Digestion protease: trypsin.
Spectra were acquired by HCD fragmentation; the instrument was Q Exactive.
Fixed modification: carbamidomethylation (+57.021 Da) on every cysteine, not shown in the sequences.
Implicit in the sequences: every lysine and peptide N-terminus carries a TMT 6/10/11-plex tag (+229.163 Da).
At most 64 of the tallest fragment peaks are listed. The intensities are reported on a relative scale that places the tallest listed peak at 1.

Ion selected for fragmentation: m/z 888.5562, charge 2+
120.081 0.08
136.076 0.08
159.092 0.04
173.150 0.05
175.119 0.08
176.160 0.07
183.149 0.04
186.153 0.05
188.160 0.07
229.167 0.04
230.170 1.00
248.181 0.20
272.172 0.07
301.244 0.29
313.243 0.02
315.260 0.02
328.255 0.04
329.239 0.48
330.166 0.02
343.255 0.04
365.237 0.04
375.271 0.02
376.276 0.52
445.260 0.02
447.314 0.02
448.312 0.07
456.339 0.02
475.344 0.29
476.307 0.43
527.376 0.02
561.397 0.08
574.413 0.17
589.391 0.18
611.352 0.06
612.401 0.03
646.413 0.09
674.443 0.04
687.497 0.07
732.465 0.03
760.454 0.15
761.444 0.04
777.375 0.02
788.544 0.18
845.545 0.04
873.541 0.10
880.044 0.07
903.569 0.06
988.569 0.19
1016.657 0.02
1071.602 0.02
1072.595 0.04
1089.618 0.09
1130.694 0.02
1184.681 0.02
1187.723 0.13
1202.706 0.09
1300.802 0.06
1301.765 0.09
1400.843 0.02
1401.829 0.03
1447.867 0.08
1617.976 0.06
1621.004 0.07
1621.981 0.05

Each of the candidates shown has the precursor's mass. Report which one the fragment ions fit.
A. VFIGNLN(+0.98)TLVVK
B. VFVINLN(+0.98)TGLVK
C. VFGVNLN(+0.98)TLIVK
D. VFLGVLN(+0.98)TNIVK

It's A: VFIGNLN(+0.98)TLVVK.

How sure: 0.99
Marked peaks: 120.081 F immonium; 230.170 whole tag; 301.244 a1; 329.239 b1; 330.166 int(LN(+0.98)T); 376.276 y1; 448.312 a2; 475.344 y2; 476.307 b2; 561.397 a3; 574.413 y3; 589.391 b3; 646.413 b4; 687.497 y4; 732.465 a5; 760.454 b5; 788.544 y5; 845.545 a6; 873.541 b6; 880.044 parent-NH3^2; 903.569 y6; 988.569 b7; 1016.657 y7; 1071.602 b8-H2O; 1072.595 b8-NH3; 1089.618 b8; 1130.694 y8; 1184.681 b9-H2O; 1187.723 y9; 1202.706 b9; 1300.802 y10; 1301.765 b10; 1400.843 b11; 1447.867 y11